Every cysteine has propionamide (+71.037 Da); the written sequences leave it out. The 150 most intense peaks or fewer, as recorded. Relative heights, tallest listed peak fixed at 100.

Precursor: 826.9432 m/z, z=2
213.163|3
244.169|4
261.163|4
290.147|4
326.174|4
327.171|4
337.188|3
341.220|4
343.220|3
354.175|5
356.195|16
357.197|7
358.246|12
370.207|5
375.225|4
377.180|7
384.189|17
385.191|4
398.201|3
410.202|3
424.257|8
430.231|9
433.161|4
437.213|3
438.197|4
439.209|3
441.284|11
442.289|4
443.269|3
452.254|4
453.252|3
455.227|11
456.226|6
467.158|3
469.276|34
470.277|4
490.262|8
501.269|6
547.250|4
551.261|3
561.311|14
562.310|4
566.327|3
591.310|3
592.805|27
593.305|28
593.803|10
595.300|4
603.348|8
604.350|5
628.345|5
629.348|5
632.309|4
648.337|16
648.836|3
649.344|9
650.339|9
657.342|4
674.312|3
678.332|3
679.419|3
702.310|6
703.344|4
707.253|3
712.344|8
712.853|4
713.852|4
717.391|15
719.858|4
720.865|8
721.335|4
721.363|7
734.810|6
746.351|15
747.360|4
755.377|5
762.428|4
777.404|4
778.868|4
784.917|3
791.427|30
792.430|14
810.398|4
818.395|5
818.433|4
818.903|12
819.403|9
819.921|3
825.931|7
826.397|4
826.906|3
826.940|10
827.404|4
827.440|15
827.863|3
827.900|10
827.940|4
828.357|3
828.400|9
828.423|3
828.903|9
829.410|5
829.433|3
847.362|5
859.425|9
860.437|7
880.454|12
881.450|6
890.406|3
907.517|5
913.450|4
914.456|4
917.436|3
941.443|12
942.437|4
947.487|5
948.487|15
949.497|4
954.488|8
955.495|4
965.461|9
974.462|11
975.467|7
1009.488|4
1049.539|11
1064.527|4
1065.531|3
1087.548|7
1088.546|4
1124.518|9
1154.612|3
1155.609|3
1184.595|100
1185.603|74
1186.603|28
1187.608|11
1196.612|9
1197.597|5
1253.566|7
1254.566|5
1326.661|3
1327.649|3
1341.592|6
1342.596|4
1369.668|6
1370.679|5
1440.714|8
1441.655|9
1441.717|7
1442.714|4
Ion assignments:
- 244.17: y2 +PK
- 430.23: y4 +GE
- 501.27: y5 +A
- 632.31: y6 +M
- 746.35: y7 +N
- 859.43: y8 +I
- 974.46: y9 +D
- 1087.55: y10 +L
- 1184.60: y11 +P
- 592.81: y11++
- 1369.67: y13 +GQ
- 1440.71: y14 +A
- 720.87: y14++
- 777.40: y15++ +I
- 213.16: b2 +VI
- 341.22: b4 +AG
- 469.28: b5 +Q
- 566.33: b6 +P
- 679.42: b7 +L
- 907.52: b9 +DI
- 712.34: y14-NH3++
- 452.25: b5-NH3
- 441.28: a5
- 818.43: prec-NH3++
- 826.94: prec++
- 326.17: internal-PLD
- 354.18: internal-AGQP
- 370.21: internal-IAGQ
- 442.29: a5 13C
- 470.28: b5 13C
- 593.31: y11++ 13C
- 593.80: y11++ 13C2
- 721.36: y14++ 13C
- 747.36: y7 13C
- 827.44: prec++ 13C
- 827.94: prec++ 13C2
- 975.47: y9 13C
- 1088.55: y10 13C
- 1185.60: y11 13C
- 1186.60: y11 13C2
- 1187.61: y11 13C3
- 1370.68: y13 13C
- 1441.72: y14 13C
- 1442.71: y14 13C2
Proposed peptide: VIAGQPLDINMAGEPK (confident)
Elemental formula: C72H121N19O23S | Mass error: +7.0 ppm | Intensity explained: 45% | Bonds covered: 13 of 15 | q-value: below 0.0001 | Taxon: Homo sapiens | Observed mass: 1651.872 Da

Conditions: Sample species: Homo sapiens. Pathological Tau was isolated from post-mortem brains of people with different tauopathies (Alzheimer disease, familial AD, chronic traumatic encephalopathy, corticobasal degeneration, Pick's disease, progressive supranuclear palsy, dementia with Lewy bodies) and healthy controls to map disease-specific post-translational modifications. This subset holds data-dependent acquisition runs of sarkosyl-insoluble Tau fractions from Alzheimer disease and chronic traumatic encephalopathy cases. Recorded for this sample: material: cerebral cortex; clinical group: chronic traumatic encephalopathy; extract: sarkosyl-insoluble fraction. Protein digestion was performed with trypsin. These spectra were measured on timsTOF Pro.